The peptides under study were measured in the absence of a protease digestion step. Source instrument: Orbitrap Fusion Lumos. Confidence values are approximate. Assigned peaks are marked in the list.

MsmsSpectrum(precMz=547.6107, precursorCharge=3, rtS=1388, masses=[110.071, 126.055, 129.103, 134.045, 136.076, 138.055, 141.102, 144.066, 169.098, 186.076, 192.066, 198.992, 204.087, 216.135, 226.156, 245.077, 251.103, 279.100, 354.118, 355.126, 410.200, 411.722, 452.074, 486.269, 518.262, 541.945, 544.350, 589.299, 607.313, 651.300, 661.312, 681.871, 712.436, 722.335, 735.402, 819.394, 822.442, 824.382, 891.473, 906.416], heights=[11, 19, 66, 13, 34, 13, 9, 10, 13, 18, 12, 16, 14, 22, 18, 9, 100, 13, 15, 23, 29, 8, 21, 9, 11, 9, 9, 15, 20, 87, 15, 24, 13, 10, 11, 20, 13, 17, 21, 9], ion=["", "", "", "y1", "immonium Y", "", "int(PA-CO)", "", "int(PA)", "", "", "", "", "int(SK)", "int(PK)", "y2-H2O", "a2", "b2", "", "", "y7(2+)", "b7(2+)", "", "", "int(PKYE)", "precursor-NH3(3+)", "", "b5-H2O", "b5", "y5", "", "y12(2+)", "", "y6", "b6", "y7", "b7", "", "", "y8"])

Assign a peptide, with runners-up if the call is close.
{"DYSKIKSPAPKYED": "near certain"}

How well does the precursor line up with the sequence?
Calculated m/z: 547.6104; error: +0.6 ppm.

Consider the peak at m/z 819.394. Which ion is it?
Assignment for m/z 819.394: y7, i.e. the last 7 residues (PAPKYED), charge 1+.